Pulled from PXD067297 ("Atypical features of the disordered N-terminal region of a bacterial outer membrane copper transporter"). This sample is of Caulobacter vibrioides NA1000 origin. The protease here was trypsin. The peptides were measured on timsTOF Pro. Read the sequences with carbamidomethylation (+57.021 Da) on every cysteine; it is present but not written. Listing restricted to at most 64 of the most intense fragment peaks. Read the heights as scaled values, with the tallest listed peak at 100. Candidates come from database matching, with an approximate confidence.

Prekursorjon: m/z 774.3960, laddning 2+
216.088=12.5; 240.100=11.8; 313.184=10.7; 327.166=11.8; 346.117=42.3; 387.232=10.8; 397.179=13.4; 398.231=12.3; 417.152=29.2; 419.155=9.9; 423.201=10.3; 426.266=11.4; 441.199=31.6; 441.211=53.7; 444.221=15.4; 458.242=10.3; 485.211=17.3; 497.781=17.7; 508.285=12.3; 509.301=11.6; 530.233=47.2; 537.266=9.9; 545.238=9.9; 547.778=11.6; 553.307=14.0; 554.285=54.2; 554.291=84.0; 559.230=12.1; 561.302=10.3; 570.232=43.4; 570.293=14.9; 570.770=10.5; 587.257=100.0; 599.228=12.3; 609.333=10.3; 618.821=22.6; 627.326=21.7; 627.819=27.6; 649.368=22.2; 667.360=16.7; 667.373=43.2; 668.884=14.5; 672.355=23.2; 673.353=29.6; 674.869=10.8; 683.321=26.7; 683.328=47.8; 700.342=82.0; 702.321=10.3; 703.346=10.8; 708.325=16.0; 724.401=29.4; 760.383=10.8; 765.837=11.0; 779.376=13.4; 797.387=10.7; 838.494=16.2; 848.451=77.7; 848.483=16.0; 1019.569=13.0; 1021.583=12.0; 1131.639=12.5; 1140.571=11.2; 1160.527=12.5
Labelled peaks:
848.45 → y8
1131.64 → y11 +LGI
346.12 → b3 +NCA
417.15 → b4 +A
530.23 → b5 +L
587.26 → b6 +G
700.34 → b7 +I
797.39 → b8 +P
570.23 → b6-NH3
683.32 → b7-NH3
779.38 → b8-H2O
313.18 → int. AALG
327.17 → int. PAGT
554.29 → int. PAGTNI
Proposed peptide: NCAALGIPAGTNIIY, good
PTMs: only the fixed ones
Formula: C68H110N18O21S
Calculated monoisotopic mass: 1546.7814 Da
Protein: TonB-dependent outer membrane receptor ChvT (chvT, A0A0H3CCA6)
Position in protein: 798-812
Organism: Caulobacter vibrioides
Cleavage: one end was not made by the enzyme